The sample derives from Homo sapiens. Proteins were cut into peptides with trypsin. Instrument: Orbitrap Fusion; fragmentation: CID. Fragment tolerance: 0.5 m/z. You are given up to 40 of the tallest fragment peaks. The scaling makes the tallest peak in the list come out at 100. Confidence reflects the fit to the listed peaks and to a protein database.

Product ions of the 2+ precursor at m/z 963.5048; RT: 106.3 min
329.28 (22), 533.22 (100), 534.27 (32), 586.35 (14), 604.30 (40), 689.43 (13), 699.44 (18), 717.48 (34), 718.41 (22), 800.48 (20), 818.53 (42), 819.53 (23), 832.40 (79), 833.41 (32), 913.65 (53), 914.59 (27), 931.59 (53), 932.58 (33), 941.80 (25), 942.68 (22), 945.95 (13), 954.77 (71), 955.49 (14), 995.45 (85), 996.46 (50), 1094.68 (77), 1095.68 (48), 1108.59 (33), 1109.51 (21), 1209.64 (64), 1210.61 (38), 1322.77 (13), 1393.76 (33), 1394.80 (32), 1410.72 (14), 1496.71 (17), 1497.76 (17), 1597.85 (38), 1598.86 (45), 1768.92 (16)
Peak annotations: 533.22 y5, 832.40 y8 +PSD, 995.45 y9 +Y, 1108.59 y10 +I, 1209.64 y11 +T, 1322.77 y12 +I, 1496.71 y14 +SS, 1597.85 y15 +T, 329.28 b1 +[+229.1629]-V, 604.30 b4 +TSS, 717.48 b5 +I, 818.53 b6 +T, 931.59 b7 +I, 1094.68 b8 +Y, 1393.76 b11 +PSD, 586.35 b4-H2O, 699.44 b5-H2O, 800.48 b6-H2O, 913.65 b7-H2O, 689.43 a5, 954.77 precursor-H2O 2+, 955.49 precursor-NH3 2+, 534.27 y5 M+1, 819.53 b6 M+1, 833.41 y8 M+1, 914.59 b7-H2O M+1, 932.58 b7 M+1, 996.46 y9 M+1, 1095.68 b8 M+1, 1109.51 y10 M+1, 1210.61 y11 M+1, 1394.80 b11 M+1, 1497.76 y14 M+1, 1598.86 y15 M+1
Proposed sequence: [+229.1629]-VTSSITIYPSDSSSPR
Estimated probability: 0.99
Chemical formula: C80[13C]4H137N20[15N]O30
Monoisotopic mass: 1924.9945 Da
Explained intensity: 92%
Bonds covered: 8 of 15
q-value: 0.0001
Protein match: Leucine zipper protein 1 (LUZP1, Q86V48)
Taxon: Homo sapiens
Precursor neutral mass: 1924.995 Da